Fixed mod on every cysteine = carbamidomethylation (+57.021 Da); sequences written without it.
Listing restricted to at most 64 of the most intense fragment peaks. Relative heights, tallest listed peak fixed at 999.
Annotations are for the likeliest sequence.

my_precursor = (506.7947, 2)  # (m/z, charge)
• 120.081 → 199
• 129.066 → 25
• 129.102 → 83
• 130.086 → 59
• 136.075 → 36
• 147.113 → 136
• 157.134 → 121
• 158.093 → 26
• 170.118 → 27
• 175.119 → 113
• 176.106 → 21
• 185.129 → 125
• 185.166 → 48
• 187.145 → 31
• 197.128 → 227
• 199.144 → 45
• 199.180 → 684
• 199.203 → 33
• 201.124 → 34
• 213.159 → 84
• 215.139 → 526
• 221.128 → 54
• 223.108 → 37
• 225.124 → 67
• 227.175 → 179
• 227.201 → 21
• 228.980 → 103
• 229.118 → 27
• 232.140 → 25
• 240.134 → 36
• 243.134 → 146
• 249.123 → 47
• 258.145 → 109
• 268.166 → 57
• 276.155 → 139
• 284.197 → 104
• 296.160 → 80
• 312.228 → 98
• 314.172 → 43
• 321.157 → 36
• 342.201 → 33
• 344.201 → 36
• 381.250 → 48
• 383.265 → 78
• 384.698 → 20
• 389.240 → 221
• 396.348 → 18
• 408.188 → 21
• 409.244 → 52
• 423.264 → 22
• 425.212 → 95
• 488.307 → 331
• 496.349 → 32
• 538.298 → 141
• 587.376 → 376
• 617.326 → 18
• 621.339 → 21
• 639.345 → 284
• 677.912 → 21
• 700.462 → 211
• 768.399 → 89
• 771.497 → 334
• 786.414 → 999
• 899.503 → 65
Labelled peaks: {"y1+ +R": 175.119, "y3+ +SY": 425.212, "y4+ +I": 538.298, "y5+ +T": 639.345, "y6+ +F": 786.414, "y7+ +I": 899.503, "b2+ +LI": 227.175, "y1-NH3+": 158.093, "y2-NH3+": 321.157, "y3-NH3+": 408.188, "y5-H2O+": 621.339, "y6-H2O+": 768.399, "a2+": 199.180, "imm F": 120.081, "imm Y": 136.075}
Potential peptides: {"LIFTISYR": "near certain, 99%"}
Modified residues: none | Molecular formula: C49H77N11O12 | Share of listed intensity explained: 39% | Backbone bonds with an ion: 6 of 7 | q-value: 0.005 | Precursor neutral mass: 1011.575 Da

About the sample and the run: The sample: organism: Metallosphaera javensis and Candidatus Micrarchaeota ARM-1; material: whole cells; treatment: co-culture with symbiont ARM-1. Proteins were cut into peptides with trypsin. The fragmentation method was HCD, and the measurements were made on Orbitrap Exploris 480.